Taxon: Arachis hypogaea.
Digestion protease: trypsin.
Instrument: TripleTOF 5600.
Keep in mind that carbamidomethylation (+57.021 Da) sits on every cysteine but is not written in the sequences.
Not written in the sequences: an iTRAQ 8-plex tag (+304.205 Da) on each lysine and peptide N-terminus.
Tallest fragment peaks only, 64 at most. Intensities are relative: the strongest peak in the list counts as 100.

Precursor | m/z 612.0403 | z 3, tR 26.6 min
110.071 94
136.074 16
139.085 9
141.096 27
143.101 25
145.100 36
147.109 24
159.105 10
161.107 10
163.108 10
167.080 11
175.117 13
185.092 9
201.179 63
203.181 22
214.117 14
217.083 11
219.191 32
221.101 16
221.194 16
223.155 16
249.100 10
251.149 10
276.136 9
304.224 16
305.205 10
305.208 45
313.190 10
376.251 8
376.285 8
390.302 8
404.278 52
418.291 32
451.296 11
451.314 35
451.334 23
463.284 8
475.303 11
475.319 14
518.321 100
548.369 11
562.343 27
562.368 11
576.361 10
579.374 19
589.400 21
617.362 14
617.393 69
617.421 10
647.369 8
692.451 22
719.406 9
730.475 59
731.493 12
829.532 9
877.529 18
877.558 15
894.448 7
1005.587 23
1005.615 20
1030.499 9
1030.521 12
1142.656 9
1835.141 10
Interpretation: VNVLFQHIQK
Chance of being right: 0.99
Mods: only the fixed ones | Calculated mass: 1833.1086 Da | Intensity explained: 45% | Backbone bonds with an ion: 9 of 9 | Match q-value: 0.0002 | Observed mass: 1833.099 Da
Identified fragments: [(110.071, "H immonium"), (214.117, "NV internal"), (223.155, "HI-CO internal"), (251.149, "HI internal"), (376.285, "a_1"), (404.278, "b_1"), (451.314, "y_1"), (518.321, "b_2"), (562.343, "y_2-NH3"), (579.374, "y_2"), (589.400, "a_3"), (617.393, "b_3"), (692.451, "y_3"), (730.475, "b_4"), (829.532, "y_4"), (877.558, "b_5"), (1005.615, "b_6"), (1142.656, "b_7")]